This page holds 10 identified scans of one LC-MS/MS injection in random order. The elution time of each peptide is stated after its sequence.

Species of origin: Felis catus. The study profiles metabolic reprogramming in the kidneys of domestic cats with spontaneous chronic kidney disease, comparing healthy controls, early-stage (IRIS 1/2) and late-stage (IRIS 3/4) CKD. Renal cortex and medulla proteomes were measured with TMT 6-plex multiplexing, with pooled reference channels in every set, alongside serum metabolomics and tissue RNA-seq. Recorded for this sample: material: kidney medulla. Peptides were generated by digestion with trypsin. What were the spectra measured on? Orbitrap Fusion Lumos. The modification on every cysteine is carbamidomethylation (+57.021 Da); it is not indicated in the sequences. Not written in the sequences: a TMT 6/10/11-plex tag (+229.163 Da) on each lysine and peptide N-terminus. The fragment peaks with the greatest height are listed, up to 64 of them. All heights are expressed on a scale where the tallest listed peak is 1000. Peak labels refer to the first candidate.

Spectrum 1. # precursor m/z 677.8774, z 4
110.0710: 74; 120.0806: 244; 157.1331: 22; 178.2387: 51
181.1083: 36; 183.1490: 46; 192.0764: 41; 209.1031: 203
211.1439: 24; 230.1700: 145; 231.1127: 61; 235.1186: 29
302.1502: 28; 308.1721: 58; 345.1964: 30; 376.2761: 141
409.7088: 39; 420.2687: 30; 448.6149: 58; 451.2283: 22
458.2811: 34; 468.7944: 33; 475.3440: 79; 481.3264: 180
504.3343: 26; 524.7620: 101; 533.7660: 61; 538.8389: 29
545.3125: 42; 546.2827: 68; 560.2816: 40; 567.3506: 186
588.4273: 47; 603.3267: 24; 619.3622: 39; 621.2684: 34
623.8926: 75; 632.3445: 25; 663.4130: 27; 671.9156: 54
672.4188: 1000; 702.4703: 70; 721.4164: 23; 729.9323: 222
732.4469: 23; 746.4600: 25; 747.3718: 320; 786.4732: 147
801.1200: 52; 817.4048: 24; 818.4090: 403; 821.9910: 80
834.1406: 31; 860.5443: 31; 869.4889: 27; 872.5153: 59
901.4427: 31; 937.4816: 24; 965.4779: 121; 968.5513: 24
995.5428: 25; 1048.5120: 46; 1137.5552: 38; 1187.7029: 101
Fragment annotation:
mz,ion
376.2761,y1
475.3440,y2
481.3264,y4^2
538.8389,y5^2
567.3506,y6^2
623.8926,y7^2
672.4188,y8^2
448.6149,y8^3
729.9323,y9^2
786.4732,y10^2
821.9910,y11^2
872.5153,y12^2
345.1964,b1
458.2811,b2
545.3125,b3
632.3445,b4
747.3718,b5
818.4090,b6
965.4779,b7
1137.5552,b9
663.4130,y8-18^2
721.4164,y9-17^2
1048.5120,b8-18
937.4816,a7
183.1490,int(PL-28)
211.1439,int(PL)
869.4889,int(PLGDKE)
120.0806,Imm-F
230.1700,whole tag
Potential peptides:
  DISSDAFTALDPLGDKEVK (0.99)
Elution time: 138.4 minutes

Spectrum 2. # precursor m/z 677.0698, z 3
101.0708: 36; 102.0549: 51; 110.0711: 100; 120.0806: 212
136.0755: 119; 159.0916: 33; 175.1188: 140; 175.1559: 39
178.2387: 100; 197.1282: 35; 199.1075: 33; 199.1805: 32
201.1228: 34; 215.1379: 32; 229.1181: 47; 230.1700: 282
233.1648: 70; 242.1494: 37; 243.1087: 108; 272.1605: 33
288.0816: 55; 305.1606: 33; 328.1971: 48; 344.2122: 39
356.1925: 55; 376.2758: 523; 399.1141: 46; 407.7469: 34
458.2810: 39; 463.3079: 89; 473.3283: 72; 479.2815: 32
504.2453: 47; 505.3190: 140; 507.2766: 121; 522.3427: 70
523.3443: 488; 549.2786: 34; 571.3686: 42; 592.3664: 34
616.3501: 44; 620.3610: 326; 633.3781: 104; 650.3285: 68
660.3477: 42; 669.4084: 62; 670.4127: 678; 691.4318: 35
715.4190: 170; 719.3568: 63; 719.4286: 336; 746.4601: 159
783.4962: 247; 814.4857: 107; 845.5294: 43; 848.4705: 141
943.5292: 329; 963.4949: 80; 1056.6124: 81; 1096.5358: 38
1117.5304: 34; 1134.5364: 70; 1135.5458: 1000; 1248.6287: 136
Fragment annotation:
mz,ion
376.2758,y1
505.3190,y2
633.3781,y3
746.4601,y4
845.5294,y5
458.2810,b2
571.3686,b3
715.4190,b5
814.4857,b6
943.5292,b7
1056.6124,b8
616.3501,y3-17
101.0708,Imm-Q
102.0549,Imm-E
230.1700,whole tag
Potential peptides:
  DIISGVELQVLQEK (0.99)
Likely also present: NYIVEDGDIIFFK [z=3] - b2 507.2766, y2 523.3443, b3 620.3610, y3 670.4127, b4 719.4286, y4 783.4962, b5 848.4705, b6 963.4949, b8 1135.5458, b9 1248.6287
Elution time: 146.4 minutes

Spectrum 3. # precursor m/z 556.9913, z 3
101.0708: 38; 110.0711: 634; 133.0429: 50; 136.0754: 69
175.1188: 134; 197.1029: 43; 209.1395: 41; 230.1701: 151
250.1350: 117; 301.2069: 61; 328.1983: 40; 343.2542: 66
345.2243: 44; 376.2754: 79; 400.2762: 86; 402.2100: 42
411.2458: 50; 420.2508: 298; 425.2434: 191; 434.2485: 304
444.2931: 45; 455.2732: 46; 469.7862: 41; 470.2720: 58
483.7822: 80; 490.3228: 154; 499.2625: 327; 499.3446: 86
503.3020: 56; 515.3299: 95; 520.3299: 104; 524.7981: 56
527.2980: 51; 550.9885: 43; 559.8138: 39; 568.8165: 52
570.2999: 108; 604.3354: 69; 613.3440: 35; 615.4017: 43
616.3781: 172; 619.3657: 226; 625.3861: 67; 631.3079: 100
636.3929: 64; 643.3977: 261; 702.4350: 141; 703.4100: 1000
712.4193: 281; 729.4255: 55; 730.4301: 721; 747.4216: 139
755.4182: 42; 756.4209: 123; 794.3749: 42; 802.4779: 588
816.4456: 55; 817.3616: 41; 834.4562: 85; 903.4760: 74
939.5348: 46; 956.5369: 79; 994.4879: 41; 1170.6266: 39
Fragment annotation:
mz,ion
175.1188,y1
345.2243,y3
444.2931,y4
515.3299,y5
616.3781,y6
703.4100,y7
802.4779,y8
939.5348,y9
470.2720,y9^2
1170.6266,y12
301.2069,b1
400.2762,b2
499.3446,b3
643.3977,b5
730.4301,b6
434.2485,b7^2
483.7822,b8^2
527.2980,b9^2
613.3440,b11^2
328.1983,y3-17
625.3861,b5-18
712.4193,b6-18
425.2434,b7-18^2
568.8165,b10-18^2
604.3354,b11-18^2
615.4017,a5
702.4350,a6
550.9885,p-18^3
110.0711,Imm-H
230.1701,whole tag
Potential peptides:
  AVVGSSHVSTAVAVR (0.99)
Elution time: 26.0 minutes

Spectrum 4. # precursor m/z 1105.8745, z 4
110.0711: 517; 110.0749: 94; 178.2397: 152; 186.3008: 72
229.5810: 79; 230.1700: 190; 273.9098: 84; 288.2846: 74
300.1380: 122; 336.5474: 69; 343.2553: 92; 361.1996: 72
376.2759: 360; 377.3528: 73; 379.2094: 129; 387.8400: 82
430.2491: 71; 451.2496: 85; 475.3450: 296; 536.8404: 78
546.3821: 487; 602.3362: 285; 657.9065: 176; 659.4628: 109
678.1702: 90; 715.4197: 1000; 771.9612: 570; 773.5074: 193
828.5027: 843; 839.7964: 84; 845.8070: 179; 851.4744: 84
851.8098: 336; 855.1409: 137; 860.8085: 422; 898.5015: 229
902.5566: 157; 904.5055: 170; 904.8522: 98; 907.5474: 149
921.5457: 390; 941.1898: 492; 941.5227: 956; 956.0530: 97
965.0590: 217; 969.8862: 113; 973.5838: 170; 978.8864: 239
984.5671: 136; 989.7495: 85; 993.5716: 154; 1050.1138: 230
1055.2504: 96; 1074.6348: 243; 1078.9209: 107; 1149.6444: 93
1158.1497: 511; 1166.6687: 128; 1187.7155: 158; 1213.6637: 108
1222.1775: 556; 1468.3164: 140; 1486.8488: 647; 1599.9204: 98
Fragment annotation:
mz,ion
376.2759,y1
475.3450,y2
546.3821,y3
659.4628,y4
773.5074,y5
902.5566,y6
973.5838,y7
1074.6348,y8
1187.7155,y9
1486.8488,y12
1599.9204,y13
343.2553,b1
602.3362,b4
715.4197,b5
536.8404,b6^2
657.9065,b8^2
771.9612,b10^2
828.5027,b11^2
921.5457,b12^2
965.0590,b13^2
993.5716,b14^2
1050.1138,b15^2
1158.1497,b17^2
1222.1775,b18^2
860.8085,b19^3
898.5015,b20^3
941.1898,b21^3
978.8864,b22^3
956.0530,b13-18^2
984.5671,b14-18^2
1149.6444,b17-17^2
1213.6637,b18-17^2
300.1380,int(PMA)
379.2094,int(QHI)
110.0711,Imm-H
230.1700,whole tag
941.5227,b21^3+i
Potential peptides:
  LGSDLKLEDILWSGLTDQHIQLPMAITAENLAVK (0.99)
Elution time: 160.0 minutes

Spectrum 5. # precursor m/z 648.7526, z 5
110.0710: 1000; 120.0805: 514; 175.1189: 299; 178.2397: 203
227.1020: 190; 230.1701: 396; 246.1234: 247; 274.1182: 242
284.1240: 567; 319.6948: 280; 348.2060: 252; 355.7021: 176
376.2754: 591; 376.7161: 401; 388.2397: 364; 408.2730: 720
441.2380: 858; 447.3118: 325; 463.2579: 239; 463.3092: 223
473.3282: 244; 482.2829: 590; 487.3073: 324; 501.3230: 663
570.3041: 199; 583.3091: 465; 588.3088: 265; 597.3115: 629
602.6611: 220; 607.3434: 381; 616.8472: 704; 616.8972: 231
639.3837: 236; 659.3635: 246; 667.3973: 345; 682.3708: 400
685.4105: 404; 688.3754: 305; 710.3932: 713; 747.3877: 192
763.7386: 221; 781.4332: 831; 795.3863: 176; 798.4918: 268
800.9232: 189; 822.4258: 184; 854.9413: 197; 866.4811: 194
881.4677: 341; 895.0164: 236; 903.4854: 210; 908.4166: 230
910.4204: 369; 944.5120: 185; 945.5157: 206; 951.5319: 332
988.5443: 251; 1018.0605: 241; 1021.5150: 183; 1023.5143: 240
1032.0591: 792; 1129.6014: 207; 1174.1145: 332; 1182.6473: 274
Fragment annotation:
mz,ion
175.1189,y1
482.2829,y4
597.3115,y5
710.3932,y6
355.7021,y6^2
781.4332,y7
951.5319,y9
388.2397,b2
501.3230,b3
319.6948,b4^2
348.2060,b5^2
376.7161,b6^2
881.4677,b7
441.2380,b7^2
903.4854,b15^2
602.6611,b15^3
988.5443,b17^2
659.3635,b17^3
1032.0591,b18^2
688.3754,b18^3
763.7386,b20^3
473.3282,a3
227.1020,int(EP)
284.1240,int(GEP)
110.0710,Imm-H
230.1701,whole tag
Potential peptides:
  ASLHGGEPTTIIRQDLGSPEGIALDHLGR (0.99)
Elution time: 107.5 minutes

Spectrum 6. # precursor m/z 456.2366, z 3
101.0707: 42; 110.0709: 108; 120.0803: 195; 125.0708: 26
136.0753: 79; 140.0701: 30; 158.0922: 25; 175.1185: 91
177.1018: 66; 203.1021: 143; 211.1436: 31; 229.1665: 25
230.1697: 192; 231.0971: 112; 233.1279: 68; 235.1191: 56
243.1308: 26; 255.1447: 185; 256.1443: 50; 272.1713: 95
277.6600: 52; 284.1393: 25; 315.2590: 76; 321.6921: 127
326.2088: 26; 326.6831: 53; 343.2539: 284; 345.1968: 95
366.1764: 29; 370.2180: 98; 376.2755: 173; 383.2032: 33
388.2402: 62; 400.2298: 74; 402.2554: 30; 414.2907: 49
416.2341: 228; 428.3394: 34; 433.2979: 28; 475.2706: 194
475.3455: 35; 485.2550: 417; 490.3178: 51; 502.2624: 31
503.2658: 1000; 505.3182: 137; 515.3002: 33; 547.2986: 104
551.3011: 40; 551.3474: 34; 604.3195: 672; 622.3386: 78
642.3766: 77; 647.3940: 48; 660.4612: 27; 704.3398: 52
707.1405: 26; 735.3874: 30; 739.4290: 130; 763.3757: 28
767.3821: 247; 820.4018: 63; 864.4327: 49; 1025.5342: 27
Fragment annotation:
mz,ion
175.1185,y1
272.1713,y2
400.2298,y3
547.2986,y4
604.3195,y5
767.3821,y6
864.4327,y7
345.1968,b1
416.2341,b2
503.2658,b3
763.3757,b5
820.4018,b6
158.0922,y1-17
255.1447,y2-17
383.2032,y3-17
485.2550,b3-18
388.2402,a2
475.2706,a3
735.3874,a5
101.0707,Imm-Q
120.0803,Imm-F
136.0753,Imm-Y
230.1697,whole tag
Potential peptides:
  DASPYGFQPR (0.99)
Elution time: 39.5 minutes

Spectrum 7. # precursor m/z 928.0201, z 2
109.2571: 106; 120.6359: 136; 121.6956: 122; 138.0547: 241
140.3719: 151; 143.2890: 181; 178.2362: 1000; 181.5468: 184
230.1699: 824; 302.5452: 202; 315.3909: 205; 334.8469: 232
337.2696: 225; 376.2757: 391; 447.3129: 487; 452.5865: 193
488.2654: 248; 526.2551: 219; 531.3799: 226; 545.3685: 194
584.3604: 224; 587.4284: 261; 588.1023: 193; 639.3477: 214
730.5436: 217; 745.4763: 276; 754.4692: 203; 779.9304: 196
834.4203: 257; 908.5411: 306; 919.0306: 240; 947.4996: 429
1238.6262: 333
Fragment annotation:
mz,ion
376.2757,y1
447.3129,y2
745.4763,y5
908.5411,y6
488.2654,b3
834.4203,b7
947.4996,b8
1238.6262,b10
230.1699,whole tag
Potential peptides:
  GSNATSSLYQAVAK (0.99)
Elution time: 73.0 minutes

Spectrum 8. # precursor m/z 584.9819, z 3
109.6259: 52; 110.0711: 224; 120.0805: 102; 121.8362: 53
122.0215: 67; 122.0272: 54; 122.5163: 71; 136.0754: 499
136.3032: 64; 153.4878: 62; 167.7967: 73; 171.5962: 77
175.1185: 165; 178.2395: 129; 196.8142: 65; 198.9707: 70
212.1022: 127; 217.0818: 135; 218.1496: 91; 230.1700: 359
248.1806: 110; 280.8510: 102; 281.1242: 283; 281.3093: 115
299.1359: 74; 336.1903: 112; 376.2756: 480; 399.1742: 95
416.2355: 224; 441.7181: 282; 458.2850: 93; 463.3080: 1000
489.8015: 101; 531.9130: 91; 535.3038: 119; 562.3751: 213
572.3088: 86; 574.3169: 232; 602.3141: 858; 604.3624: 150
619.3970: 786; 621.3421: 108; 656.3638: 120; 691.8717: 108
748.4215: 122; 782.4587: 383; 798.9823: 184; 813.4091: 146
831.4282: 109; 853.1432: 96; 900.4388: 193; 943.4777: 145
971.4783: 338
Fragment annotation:
mz,ion
376.2756,y1
463.3080,y2
562.3751,y3
619.3970,y4
782.4587,y5
416.2355,b2
602.3141,b3
813.4091,b5
900.4388,b6
971.4783,b7
574.3169,a3
943.4777,a7
212.1022,int(PN)
281.1242,int(PNS-18)
299.1359,int(PNS)
136.0754,Imm-Y
230.1700,whole tag
Potential peptides:
  EGWPNSAYGVSK (0.99)
Elution time: 76.3 minutes

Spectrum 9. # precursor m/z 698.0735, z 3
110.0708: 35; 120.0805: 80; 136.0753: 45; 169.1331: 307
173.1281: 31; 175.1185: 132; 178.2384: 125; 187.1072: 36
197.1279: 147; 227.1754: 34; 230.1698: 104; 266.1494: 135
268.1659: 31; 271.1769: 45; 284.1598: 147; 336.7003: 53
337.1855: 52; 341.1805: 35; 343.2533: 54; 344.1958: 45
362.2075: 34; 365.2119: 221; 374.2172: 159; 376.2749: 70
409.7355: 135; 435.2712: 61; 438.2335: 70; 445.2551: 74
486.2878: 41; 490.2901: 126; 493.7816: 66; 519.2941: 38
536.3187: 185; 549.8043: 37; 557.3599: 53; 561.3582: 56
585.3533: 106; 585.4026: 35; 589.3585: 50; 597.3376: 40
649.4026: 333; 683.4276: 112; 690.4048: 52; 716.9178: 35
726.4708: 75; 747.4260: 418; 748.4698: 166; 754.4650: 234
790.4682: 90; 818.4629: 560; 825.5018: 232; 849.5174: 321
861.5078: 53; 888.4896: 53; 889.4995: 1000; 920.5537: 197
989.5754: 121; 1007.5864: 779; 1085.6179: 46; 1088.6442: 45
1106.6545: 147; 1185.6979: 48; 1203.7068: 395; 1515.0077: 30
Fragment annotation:
mz,ion
175.1185,y1
435.2712,y3
536.3187,y4
649.4026,y5
748.4698,y6
849.5174,y7
920.5537,y8
1007.5864,y9
1106.6545,y10
1203.7068,y11
343.2533,b1
490.2901,b2
589.3585,b3
690.4048,b4
747.4260,b5
818.4629,b6
889.4995,b7
1085.6179,b9
271.1769,y2-17
519.2941,y4-17
989.5754,y9-18
1088.6442,y10-18
1185.6979,y11-18
683.4276,b5-64
754.4650,b6-64
825.5018,b7-64
561.3582,a3
790.4682,a6
861.5078,a7
169.1331,int(PV-28)
187.1072,int(VS)
197.1279,int(PV)
266.1494,int(PVS-18)
268.1659,int(APV)
284.1598,int(PVS)
344.1958,int(LTF-18)
362.2075,int(LTF)
120.0805,Imm-F
230.1698,whole tag
Potential peptides:
  LM[Oxidation]VTGAAPVSATVLTFLR (0.99)
Elution time: 152.0 minutes

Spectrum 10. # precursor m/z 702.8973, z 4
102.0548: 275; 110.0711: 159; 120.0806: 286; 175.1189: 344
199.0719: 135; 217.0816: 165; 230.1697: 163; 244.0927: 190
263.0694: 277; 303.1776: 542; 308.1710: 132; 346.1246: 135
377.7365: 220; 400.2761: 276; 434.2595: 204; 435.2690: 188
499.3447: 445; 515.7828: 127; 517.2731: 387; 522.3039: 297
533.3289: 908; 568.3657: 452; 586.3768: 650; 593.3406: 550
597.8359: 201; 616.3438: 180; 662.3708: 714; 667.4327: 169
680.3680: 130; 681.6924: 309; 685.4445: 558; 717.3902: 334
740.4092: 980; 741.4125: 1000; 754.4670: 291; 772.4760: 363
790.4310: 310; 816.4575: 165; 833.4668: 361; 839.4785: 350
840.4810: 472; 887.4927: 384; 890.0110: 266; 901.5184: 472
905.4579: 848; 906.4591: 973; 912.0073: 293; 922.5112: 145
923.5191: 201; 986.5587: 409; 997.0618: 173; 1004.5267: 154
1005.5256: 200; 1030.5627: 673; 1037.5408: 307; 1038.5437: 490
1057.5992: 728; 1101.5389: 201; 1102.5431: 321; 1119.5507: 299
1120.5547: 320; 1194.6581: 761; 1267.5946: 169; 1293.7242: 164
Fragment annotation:
mz,ion
175.1189,y1
303.1776,y3
517.2731,y5
616.3438,y6
717.3902,y7
816.4575,y8
887.4927,y9
986.5587,y10
1057.5992,y11
1194.6581,y12
597.8359,y12^2
1293.7242,y13
833.4668,y17^2
890.0110,y18^2
400.2761,b2
499.3447,b3
586.3768,b4
685.4445,b5
772.4760,b6
901.5184,b7
1030.5627,b8
912.0073,b16^2
997.0618,b18^2
568.3657,b4-18
667.4327,b5-18
754.4670,b6-18
199.0719,int(SE-18)
217.0816,int(SE)
244.0927,int(DGA)
308.1710,int(VHA)
346.1246,int(SEE)
102.0548,Imm-E
110.0711,Imm-H
230.1697,whole tag
Potential peptides:
  VAVSVSEELGTTLVHAVAVTVVDGAR (0.99)
Likely also present: FGVEQDVDM[Oxidation]VFASFIR [z=3] - b2 434.2595, y3 435.2690, y4 522.3039, b3 533.3289, y5 593.3406, b4 662.3708, y6 740.4092, b5 790.4310, y7 839.4785, b6 905.4579, b7 1004.5267, y9 1101.5389, b8 1119.5507
Elution time: 159.9 minutes